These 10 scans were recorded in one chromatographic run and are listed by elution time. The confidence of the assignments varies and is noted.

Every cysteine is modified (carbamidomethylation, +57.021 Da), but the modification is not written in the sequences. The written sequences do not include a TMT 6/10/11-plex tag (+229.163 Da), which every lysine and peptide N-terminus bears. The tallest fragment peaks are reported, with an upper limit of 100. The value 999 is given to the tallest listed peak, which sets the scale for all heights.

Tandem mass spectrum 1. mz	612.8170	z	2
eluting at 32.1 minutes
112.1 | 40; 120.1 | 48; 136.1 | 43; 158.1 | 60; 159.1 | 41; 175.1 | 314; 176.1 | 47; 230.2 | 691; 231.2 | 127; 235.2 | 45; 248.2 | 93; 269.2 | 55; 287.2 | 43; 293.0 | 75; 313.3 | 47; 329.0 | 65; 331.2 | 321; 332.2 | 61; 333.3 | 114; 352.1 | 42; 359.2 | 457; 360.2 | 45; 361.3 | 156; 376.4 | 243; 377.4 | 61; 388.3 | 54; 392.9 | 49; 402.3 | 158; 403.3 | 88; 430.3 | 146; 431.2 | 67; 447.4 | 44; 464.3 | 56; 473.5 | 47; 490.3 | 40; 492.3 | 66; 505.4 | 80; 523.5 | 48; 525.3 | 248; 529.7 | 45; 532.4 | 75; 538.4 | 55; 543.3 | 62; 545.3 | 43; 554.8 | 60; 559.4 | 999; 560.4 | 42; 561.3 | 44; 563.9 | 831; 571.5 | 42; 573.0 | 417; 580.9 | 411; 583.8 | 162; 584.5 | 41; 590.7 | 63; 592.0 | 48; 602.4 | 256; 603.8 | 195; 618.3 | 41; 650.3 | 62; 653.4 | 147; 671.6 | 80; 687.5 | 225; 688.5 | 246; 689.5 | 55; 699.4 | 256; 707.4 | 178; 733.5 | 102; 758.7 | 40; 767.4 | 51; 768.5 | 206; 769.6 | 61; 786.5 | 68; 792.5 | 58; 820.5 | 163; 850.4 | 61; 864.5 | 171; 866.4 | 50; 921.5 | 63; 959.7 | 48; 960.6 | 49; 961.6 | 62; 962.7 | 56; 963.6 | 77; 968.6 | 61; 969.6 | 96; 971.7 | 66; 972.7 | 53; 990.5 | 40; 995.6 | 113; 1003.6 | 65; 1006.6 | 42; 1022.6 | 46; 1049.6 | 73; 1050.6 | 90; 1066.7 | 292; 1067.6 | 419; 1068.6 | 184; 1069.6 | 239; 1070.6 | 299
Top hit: MMASGLTER
P(correct): 90%
PTMs: only the fixed ones
Chemical formula: C47[13C]4H90N13[15N]O16S2
From protein: ATP-binding cassette sub-family F member 2 (ABCF2, Q9UG63)
Measured neutral mass: 1223.619 Da
Interpreted peaks: 175.1 [y1], 603.8 [prec-H2O^2], 707.4 [b5], 864.5 [y8], 820.5 [b6], 361.3 [b1], 333.3 [a1], 733.5 [y7], 1050.6 [b8], 492.3 [b2], 921.5 [b7], 650.3 [b4], 158.1 [y1-NH3], 464.3 [a2], 388.3 [y3-NH3], 287.2 [y2-NH3], 545.3 [b3-H2O]

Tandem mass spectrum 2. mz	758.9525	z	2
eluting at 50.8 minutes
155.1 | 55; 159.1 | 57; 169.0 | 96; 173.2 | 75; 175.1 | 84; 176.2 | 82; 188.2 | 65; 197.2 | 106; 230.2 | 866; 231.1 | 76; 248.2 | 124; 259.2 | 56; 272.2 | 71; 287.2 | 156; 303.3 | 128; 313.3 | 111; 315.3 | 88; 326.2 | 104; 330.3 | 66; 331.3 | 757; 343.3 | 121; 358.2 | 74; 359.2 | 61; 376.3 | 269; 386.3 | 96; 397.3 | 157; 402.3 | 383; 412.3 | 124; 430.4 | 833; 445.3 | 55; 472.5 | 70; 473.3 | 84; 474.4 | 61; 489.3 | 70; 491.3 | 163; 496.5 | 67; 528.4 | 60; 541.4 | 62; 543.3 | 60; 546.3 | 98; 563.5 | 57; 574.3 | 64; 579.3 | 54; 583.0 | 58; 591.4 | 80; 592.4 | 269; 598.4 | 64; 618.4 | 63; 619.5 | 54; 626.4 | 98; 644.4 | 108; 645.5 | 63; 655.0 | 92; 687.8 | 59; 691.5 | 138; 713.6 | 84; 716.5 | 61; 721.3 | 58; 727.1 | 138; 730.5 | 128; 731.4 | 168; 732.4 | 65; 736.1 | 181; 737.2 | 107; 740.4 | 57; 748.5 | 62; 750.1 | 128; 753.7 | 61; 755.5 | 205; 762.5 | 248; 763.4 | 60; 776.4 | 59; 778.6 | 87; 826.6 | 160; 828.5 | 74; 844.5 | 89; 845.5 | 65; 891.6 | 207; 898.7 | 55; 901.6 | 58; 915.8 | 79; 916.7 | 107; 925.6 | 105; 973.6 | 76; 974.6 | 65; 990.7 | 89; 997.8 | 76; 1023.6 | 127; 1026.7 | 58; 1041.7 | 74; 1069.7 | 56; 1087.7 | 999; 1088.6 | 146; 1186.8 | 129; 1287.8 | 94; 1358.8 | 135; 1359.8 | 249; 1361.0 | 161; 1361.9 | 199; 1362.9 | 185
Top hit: EAGEAAKARR
P(correct): 45%
Measured neutral mass: 1515.890 Da
Interpreted peaks: 1087.7 [y8], 430.4 [b2], 331.3 [y2 or a1], 402.3 [y3 or a2], 1088.6 [y8 iso1], 1186.8 [b8], 750.1 [prec-H2O^2], 412.3 [b2-H2O], 313.3 [y2-H2O], 175.1 [y1], 598.4 [b4-H2O], 359.2 [b1], 901.6 [y6], 740.4 [b6-H2O], 1069.7 [y8-H2O]

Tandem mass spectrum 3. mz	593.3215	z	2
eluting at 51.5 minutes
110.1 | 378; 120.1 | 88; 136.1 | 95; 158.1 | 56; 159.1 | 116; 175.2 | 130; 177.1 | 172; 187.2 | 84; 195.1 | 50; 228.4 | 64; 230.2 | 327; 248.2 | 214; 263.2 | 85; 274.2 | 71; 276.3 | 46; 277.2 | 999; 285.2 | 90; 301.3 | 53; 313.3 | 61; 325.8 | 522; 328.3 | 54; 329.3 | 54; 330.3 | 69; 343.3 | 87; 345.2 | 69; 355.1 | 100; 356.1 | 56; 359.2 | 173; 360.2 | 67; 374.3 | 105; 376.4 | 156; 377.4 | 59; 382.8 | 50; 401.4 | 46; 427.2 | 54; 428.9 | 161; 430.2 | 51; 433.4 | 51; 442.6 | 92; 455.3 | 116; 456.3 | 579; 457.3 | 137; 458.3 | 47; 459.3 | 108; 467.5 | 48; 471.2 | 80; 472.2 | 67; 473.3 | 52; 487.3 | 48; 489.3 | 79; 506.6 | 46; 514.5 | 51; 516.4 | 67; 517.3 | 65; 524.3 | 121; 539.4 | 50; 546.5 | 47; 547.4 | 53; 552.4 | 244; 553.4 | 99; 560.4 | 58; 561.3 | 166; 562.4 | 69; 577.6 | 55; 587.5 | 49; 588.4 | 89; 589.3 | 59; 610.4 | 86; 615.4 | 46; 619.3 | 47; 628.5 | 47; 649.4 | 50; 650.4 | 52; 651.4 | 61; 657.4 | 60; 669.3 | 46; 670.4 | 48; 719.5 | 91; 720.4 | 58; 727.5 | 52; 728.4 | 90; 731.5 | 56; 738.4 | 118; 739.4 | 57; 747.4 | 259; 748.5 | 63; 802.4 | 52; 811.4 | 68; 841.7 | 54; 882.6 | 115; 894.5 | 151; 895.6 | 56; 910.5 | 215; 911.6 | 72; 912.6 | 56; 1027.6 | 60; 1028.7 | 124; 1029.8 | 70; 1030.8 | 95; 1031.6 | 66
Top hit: EPPPPYVSA
P(correct): 85%
PTMs: only the fixed ones
Chemical formula: C53[13C]4H85N10[15N]O16
From protein: Lysosomal-associated transmembrane protein 4B (LAPTM4B, Q86VI4)
Measured neutral mass: 1184.628 Da
Interpreted peaks: 456.3 [b2], 747.4 [b5], 910.5 [b6], 359.2 [b1], 177.1 [y2], 457.3 [b2 iso1], 159.1 [y2-H2O], 553.4 [b3], 136.1 [immonium Y], 719.5 [a5], 911.6 [b6 iso1], 748.5 [b5 iso1], 650.4 [b4], 276.3 [y3], 615.4 [y6-H2O]

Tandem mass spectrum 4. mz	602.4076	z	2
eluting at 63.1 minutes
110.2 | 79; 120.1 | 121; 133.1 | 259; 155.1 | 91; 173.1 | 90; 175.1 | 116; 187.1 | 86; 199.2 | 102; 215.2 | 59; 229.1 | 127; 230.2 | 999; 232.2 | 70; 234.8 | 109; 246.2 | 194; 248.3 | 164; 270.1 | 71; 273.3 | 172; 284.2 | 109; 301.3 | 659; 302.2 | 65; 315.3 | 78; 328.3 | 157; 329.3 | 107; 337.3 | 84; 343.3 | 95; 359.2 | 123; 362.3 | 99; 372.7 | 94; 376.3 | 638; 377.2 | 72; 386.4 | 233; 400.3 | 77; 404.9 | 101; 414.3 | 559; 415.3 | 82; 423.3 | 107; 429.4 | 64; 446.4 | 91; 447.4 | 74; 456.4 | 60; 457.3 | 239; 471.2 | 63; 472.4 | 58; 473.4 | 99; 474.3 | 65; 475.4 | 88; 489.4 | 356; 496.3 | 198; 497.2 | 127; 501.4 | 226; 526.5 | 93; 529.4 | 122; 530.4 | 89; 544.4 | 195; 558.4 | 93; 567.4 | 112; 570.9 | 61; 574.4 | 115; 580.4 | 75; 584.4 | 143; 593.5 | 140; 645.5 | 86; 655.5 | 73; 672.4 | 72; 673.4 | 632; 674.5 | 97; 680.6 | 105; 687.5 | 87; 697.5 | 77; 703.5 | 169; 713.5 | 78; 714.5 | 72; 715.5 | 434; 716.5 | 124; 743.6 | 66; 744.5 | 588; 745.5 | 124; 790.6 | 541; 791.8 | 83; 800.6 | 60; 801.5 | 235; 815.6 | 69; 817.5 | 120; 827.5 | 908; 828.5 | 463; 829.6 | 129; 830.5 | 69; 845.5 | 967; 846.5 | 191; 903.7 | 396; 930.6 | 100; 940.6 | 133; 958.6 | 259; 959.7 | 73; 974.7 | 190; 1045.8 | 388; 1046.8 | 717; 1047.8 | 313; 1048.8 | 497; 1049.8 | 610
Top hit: AISTLLK
P(correct): 35%
Measured neutral mass: 1202.801 Da
Interpreted peaks: 301.3 [b1], 376.3 [y1], 414.3 [b2], 790.6 [y5], 715.5 [b5], 903.7 [y6], 489.4 [y2], 386.4 [a2], 501.4 [b3], 273.3 [a1], 703.5 [y4], 584.4 [b4-H2O or y3-H2O], 593.5 [prec-H2O^2], 716.5 [b5 iso1], 574.4 [a4], 473.4 [a3], 687.5 [a5], 791.8 [y5 iso1], 415.3 [b2 iso1], 697.5 [b5-H2O], 377.2 [y1 iso1], 800.6 [a6]

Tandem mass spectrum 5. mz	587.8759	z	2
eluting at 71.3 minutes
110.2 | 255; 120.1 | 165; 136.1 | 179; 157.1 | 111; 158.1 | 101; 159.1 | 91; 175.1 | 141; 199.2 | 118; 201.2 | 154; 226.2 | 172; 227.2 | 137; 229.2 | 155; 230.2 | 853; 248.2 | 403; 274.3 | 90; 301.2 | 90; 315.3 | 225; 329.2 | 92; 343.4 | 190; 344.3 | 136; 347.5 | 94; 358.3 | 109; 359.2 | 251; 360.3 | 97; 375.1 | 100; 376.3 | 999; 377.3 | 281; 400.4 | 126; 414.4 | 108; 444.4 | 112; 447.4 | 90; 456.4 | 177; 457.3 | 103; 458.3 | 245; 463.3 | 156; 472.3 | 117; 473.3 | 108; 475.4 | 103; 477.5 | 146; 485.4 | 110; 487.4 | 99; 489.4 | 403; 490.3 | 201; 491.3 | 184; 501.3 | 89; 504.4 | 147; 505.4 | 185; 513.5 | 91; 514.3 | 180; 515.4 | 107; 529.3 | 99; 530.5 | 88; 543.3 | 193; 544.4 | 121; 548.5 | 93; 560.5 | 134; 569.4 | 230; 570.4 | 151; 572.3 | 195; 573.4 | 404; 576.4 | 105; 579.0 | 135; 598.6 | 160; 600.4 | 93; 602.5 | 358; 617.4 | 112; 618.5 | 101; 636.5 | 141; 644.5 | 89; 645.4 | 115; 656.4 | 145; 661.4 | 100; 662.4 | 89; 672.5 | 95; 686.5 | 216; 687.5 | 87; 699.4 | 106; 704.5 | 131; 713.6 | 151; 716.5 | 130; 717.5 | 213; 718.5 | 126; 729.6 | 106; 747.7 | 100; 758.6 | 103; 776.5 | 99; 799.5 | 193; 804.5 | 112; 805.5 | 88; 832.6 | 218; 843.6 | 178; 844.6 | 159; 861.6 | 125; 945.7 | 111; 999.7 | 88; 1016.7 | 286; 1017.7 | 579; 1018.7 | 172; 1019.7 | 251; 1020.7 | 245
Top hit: unknown
Measured neutral mass: 1173.737 Da

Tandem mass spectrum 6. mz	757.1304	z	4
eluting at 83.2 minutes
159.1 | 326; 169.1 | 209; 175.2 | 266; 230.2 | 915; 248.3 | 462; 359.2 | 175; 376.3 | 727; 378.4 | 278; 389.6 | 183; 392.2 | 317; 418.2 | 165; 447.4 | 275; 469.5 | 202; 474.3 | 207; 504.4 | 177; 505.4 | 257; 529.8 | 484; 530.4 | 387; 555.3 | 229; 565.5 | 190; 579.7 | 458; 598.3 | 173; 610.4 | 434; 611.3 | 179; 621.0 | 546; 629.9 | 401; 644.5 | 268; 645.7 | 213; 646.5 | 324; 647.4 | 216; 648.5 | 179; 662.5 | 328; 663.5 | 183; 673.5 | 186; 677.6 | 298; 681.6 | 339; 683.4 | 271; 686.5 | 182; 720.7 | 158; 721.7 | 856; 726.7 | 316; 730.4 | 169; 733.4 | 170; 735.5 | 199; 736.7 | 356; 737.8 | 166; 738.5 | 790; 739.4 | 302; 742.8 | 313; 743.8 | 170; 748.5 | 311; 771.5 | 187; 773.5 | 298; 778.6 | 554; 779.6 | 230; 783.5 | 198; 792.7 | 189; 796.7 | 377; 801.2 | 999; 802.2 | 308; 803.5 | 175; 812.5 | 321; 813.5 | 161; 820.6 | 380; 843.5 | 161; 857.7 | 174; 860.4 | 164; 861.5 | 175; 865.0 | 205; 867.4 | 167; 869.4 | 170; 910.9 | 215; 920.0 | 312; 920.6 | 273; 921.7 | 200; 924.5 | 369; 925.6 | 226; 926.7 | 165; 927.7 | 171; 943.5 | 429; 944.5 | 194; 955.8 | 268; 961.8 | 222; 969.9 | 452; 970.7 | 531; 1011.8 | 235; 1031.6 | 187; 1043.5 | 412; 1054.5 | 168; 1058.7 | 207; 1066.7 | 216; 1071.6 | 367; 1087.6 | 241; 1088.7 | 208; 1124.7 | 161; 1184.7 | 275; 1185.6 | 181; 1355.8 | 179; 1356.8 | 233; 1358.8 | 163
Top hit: EVTSHFQVTLNDIQLQMEQHNER
P(correct): 99%
PTMs: only the fixed ones
Chemical formula: C126[13C]4H206N37[15N]O43S
From protein: Alpha-taxilin (TXLNA, P40222)
Measured neutral mass: 3024.492 Da
Interpreted peaks: 801.2 [b12^2], 529.8 [b7^2], 943.5 [y7], 629.9 [b9^2], 1071.6 [y8], 646.5 [b4], 812.5 [y6], 392.2 [b5^2], 748.5 [y18^3], 1184.7 [y9], 683.4 [y5], 175.2 [y1], 555.3 [y4], 1058.7 [b7], 783.5 [b5], 944.5 [y7 iso1], 686.5 [b10^2], 1185.6 [y9 iso1], 359.2 [b1], 857.7 [b13^2], 1054.5 [y8-NH3], 418.2 [y3], 813.5 [y6 iso1]

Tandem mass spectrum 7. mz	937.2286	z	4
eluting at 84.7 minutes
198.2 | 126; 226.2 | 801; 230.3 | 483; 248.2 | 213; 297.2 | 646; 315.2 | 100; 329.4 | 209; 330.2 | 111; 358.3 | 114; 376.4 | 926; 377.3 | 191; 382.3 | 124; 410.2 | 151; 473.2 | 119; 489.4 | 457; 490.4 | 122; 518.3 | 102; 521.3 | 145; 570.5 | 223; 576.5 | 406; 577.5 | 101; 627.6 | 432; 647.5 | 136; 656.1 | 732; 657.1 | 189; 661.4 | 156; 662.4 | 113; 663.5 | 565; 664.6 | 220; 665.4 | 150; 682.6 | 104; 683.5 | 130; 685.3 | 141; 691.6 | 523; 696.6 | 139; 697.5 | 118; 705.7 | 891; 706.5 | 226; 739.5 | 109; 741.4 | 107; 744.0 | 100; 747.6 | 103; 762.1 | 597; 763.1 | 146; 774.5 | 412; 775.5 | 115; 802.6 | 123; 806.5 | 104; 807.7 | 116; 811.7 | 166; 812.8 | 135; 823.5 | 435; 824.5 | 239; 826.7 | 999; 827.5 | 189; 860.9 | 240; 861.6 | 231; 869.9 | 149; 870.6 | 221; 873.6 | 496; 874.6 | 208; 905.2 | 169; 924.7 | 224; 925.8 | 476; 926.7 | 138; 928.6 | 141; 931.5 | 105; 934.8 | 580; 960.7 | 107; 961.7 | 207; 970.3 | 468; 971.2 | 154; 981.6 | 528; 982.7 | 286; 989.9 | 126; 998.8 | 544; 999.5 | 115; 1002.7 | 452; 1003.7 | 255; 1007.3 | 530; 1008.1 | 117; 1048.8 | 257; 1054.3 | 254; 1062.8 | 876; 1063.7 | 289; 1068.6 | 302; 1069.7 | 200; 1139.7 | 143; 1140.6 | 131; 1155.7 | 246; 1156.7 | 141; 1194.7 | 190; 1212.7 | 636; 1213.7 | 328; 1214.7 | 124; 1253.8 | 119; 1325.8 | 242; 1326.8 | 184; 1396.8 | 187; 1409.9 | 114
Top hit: none found
Measured neutral mass: 3744.885 Da

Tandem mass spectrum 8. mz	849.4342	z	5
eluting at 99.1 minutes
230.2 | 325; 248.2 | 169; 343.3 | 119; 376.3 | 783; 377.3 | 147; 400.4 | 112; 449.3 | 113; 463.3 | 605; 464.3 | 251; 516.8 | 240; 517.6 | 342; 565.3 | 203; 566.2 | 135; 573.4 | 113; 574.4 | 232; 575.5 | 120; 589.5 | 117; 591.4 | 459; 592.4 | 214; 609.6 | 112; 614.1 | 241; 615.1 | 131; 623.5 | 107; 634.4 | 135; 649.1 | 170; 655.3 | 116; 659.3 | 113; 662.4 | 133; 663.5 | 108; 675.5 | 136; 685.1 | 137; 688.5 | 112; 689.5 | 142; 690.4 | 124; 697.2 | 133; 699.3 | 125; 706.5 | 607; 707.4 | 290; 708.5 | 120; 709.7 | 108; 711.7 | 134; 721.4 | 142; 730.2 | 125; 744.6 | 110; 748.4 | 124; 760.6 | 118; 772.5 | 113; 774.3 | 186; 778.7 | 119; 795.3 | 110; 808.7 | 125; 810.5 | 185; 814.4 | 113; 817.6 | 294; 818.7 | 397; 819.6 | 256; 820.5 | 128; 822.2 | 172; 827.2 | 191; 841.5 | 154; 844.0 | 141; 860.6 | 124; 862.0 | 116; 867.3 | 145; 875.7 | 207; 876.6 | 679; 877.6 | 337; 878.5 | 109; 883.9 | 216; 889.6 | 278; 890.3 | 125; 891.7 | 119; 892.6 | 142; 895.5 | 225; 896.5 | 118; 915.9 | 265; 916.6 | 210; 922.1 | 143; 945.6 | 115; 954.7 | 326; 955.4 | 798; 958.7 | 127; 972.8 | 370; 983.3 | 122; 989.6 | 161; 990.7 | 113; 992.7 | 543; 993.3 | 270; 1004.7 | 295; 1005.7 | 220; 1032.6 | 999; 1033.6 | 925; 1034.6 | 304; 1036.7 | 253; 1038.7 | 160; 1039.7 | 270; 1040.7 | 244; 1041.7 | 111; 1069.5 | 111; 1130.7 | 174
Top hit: no peptide assigned
Measured neutral mass: 4242.135 Da

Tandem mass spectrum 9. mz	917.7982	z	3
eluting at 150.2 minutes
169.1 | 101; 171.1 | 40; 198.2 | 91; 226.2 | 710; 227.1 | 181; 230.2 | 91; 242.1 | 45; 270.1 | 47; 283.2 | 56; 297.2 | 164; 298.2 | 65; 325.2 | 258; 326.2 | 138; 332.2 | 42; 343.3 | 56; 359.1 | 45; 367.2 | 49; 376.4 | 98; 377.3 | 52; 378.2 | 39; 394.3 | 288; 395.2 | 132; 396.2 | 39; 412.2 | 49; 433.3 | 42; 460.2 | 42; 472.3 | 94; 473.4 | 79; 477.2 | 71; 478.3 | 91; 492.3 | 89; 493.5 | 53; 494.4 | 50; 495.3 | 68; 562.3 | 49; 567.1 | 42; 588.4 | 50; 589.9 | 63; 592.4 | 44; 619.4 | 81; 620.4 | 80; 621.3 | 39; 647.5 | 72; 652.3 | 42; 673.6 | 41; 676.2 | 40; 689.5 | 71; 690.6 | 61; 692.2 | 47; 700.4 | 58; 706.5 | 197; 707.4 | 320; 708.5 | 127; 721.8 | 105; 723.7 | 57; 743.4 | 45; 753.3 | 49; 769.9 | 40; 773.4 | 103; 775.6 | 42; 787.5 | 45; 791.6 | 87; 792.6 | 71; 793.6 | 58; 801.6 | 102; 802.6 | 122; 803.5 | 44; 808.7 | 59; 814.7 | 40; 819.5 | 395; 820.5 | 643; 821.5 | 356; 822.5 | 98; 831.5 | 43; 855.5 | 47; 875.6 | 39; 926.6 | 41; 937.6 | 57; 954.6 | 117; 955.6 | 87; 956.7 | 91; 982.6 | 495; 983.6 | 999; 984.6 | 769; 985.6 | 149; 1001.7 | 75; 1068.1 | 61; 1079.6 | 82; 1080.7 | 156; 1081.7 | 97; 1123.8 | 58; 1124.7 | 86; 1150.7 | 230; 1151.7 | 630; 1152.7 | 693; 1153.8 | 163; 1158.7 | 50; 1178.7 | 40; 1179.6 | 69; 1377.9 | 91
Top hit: none found
Measured neutral mass: 2750.373 Da

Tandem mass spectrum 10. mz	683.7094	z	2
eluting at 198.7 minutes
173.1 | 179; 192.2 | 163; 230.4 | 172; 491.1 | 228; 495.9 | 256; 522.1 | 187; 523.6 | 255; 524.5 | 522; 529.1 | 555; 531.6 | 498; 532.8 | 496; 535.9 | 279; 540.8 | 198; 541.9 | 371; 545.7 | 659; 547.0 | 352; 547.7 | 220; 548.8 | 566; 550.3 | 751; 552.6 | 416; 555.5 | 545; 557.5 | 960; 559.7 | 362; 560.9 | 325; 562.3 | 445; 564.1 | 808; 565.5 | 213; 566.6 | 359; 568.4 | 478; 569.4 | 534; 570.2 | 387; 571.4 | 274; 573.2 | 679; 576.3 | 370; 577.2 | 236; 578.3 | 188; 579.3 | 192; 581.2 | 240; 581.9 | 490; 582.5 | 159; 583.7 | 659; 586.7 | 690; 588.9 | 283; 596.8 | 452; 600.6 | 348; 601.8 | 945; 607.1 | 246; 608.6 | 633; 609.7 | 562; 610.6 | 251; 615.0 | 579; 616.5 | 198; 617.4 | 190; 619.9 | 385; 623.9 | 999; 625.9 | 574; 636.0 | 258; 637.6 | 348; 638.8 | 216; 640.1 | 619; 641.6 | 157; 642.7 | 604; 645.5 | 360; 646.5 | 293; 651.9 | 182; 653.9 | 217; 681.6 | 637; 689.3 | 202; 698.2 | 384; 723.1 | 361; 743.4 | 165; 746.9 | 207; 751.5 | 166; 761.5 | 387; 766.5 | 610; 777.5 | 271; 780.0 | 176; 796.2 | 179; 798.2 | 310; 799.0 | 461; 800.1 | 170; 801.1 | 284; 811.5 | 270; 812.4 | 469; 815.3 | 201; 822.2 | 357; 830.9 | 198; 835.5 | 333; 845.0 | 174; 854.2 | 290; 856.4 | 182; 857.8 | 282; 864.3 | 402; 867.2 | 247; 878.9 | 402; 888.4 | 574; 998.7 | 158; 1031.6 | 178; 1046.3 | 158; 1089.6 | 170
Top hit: unknown
Measured neutral mass: 1365.404 Da

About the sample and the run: The sample was sourced from Homo sapiens. Cleaved with trypsin. Instrument = Orbitrap Fusion; fragmentation = HCD. Fragment tolerance: 0.5 m/z.